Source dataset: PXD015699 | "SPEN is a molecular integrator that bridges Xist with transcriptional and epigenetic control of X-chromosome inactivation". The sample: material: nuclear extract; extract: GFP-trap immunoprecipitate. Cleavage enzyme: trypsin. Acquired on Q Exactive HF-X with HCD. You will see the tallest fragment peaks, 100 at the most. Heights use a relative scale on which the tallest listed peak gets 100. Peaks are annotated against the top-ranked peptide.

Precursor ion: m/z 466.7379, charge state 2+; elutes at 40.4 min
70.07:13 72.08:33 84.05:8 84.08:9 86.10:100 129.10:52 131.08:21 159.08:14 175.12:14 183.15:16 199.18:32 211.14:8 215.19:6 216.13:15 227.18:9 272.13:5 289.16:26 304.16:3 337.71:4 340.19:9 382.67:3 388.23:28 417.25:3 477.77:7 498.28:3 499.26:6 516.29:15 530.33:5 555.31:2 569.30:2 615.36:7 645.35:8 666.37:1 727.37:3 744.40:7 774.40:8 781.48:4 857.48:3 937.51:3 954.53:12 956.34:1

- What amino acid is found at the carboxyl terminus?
  Residue: arginine (R).

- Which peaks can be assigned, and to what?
  - 175.12: y1
- 304.16: y2
- 417.25: y3
- 530.33: y4
- 645.35: y5
- 774.40: y6
- 159.08: b2
- 131.08: a2
- 84.05: immonium E-H2O
- 86.10: immonium L/I

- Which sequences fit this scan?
  SAEDLLER - high
Probable co-eluting peptide: ILSKPIEVQVGGR [z=3] - b2 227.18, y3 289.16, y4 388.23, y5 516.29, y6 615.36, y7 744.40, b7 781.48, y8 857.48, y9 954.53